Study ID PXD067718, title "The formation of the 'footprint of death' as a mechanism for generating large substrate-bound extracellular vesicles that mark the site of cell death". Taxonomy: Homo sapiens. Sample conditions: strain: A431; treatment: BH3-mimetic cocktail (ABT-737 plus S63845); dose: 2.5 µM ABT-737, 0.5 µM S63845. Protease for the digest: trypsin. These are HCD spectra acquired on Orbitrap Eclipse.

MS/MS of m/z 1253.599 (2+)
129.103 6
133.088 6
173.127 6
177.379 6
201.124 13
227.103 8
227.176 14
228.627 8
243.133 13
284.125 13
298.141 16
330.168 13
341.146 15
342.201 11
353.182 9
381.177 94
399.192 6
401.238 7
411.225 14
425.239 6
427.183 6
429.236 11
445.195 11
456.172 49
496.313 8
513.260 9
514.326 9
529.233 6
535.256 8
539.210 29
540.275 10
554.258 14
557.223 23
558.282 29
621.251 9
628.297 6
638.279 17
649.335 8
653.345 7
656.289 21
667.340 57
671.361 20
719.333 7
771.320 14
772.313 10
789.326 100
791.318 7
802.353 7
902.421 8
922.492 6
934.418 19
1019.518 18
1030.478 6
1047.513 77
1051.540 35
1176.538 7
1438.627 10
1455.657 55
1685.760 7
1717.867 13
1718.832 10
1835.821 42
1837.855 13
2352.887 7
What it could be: {"LLDSLEPPGEPGPSTNIPENDTVD": "85%", "LLDSELPPGEPGPSTNIPENDTVD": "5%"}
Modified residues: none | Monoisotopic mass: 2505.1759 Da | Share of listed intensity explained: 57% | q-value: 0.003 | Protein: Protein TFG (TFG, Q92734) | Protein positions: 119-142 | Organism: Homo sapiens | Specificity: one end was not made by the enzyme
Peak assignments (top candidate): b2 (227.18) | internal PGE (284.13) | internal SLE (330.17) | internal PEN (341.15) | b3 (342.20) | internal EPPG (381.18) | a4 (401.24) | b4-18 (411.23) | b4 (429.24) | internal DSLE (445.20) | internal PEND (456.17) | internal PPGEPG (535.26) | internal PGPSTN (554.26) | internal PENDT (557.22) | b6-18 (653.35) | internal PENDTV (656.29) | b6 (671.36) | y7-18 (771.32) | y7-17 (772.31) | y7 (789.33) | y8 (902.42) | b9 (922.49) | b10 (1051.54) | y14-17 (1438.63) | y14 (1455.66) | b17 (1717.87) | y18 (1835.82)